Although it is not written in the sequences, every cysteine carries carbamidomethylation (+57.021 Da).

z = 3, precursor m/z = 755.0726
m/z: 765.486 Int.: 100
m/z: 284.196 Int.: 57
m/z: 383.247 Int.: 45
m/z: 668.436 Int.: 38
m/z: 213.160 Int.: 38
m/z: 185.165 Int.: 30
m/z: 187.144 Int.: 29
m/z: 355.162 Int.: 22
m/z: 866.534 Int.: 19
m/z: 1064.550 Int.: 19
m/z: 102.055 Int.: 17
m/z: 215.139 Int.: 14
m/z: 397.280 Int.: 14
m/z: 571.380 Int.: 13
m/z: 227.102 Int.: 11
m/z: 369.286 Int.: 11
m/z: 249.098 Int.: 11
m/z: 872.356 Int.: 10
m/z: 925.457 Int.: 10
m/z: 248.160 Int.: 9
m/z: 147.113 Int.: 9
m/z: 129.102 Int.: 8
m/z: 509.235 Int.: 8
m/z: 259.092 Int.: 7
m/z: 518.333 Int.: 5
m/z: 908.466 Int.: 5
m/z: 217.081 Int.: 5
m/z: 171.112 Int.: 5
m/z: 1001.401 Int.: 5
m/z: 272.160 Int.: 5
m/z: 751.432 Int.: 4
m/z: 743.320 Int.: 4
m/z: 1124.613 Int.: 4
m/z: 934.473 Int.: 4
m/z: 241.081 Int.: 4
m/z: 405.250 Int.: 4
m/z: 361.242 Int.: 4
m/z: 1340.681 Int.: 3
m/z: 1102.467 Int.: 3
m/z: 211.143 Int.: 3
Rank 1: LVALPEQTASEEETPPPLLTK
Estimated confidence: 99%
Modified residues: none
Elemental formula: C101H167N23O35
Theoretical neutral mass: 2262.1995 Da
Share of listed intensity explained: 88%
Bond coverage: 13 of 20
Source protein: Apoptotic chromatin condensation inducer in the nucleus (ACIN1, Q9UKV3)
Location: 401-421
Taxon: Homo sapiens
Peak annotations:
765.486	y7
284.196	b3
383.247	y7 2+
668.436	y6
213.160	b2
185.165	a2
187.144	internal LT-CO
355.162	internal PEQ
866.534	y8
102.055	E immonium
215.139	internal LT
397.280	b4
571.380	y5
227.102	internal PE
369.286	a4
925.457	y17-NH3 2+
248.160	y2
147.113	y1
129.102	y1-H2O
259.092	internal EE
518.333	internal PPPLL
217.081	internal SE
171.112	internal VA
751.432	b7
1124.613	y10
241.081	internal EE-H2O
405.250	internal PPPL
361.242	y3
1340.681	y12
211.143	internal LP

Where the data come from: The sample under study is from Homo sapiens. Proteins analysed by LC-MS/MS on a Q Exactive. Sample conditions: method: Q Exactive, LC-MS/MS. Dissociation method: HCD.